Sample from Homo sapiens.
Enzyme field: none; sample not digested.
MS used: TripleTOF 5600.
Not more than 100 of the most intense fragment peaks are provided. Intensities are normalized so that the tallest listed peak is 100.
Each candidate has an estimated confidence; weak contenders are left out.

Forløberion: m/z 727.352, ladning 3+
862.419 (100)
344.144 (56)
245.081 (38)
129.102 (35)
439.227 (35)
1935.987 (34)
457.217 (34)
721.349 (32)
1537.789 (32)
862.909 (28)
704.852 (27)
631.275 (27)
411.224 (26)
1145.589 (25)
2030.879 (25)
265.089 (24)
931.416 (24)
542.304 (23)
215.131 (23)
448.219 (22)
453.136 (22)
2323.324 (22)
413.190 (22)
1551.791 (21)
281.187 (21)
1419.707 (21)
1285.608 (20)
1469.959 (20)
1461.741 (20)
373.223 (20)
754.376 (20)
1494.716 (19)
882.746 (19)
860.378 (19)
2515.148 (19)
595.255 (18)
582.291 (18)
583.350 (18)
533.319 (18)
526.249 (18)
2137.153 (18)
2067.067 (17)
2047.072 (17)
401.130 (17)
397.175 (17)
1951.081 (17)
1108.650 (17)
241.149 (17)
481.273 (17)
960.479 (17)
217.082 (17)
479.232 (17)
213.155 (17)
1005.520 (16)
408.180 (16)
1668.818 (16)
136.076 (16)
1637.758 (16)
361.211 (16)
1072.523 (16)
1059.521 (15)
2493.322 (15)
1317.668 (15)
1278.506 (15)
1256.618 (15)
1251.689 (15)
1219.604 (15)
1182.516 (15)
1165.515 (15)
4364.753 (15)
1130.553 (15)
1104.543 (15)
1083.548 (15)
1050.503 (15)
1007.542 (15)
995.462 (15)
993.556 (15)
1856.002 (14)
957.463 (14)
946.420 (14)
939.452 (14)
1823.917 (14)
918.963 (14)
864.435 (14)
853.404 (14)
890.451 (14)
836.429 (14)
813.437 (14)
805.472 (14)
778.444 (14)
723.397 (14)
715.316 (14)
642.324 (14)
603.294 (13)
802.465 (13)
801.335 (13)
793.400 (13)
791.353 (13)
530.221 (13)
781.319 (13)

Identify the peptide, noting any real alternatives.
EDVIWELLNHAQEHFGKD (confidence 99%)

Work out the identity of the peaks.
y5 = 603.294 | y7 = 860.378 | y8 = 931.416 | y10 = 1182.516 | y12^2 = 704.852 | y13 = 1537.789 | y14^2 = 862.419 | y15^2 = 918.963 | y16 = 1935.987 | b2 = 245.081 | b3 = 344.144 | b4 = 457.217 | b17 = 2047.072 | y4-H2O = 448.219 | y6-NH3 = 715.316 | y9-H2O = 1050.503 | y9-NH3^2 = 526.249 | y10-NH3 = 1165.515 | y14-H2O^2 = 853.404 | b4-H2O = 439.227 | b6-H2O = 754.376 | a2 = 217.082 | precursor-H2O^3 = 721.349 | internal-IWEL = 542.304 | y14^2 isotope = 862.909

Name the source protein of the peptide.
Serotransferrin (TF, Q29443, Bos taurus), residues 283 to 300.

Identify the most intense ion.
The peak at m/z 862.419 is y14^2: the last 14 residues (WELLNHAQEHFGKD), charge 2+.

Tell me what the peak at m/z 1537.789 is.
The peak at m/z 1537.789 comes from y13, that is, the last 13 residues (ELLNHAQEHFGKD), charge 1+.

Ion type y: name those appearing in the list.
y5, y7, y8, y10, y12, y13, y14, y15 and y16.